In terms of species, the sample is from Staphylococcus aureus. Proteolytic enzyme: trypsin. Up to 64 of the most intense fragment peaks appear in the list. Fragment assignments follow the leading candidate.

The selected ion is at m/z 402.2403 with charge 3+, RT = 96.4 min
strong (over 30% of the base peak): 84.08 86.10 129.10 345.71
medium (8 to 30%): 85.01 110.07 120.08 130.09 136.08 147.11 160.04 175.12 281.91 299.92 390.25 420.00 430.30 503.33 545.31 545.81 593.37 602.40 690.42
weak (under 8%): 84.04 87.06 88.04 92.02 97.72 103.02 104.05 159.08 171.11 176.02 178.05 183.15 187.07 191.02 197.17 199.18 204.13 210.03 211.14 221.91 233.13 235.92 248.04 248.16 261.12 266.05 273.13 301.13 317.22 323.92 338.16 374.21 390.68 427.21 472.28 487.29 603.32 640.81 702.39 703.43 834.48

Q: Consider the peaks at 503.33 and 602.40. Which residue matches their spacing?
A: Observed difference: 99.07. Matching residue: valine (V). Residue mass: 99.07.

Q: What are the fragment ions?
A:
- y1 +R, 175.12
- y3 +SK, 390.25
- y4 +L, 503.33
- y5 +V, 602.40
- y7 +TM, 834.48
- b4, 472.28
- b5 +M, 603.32
- b6 +V, 702.39
- E-H2O immonium, 84.04
- K-NH3 immonium, 84.08
- L/I immonium, 86.10
- M immonium, 104.05

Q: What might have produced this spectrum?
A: {"KIETMVLSKR": "confident, 99%"}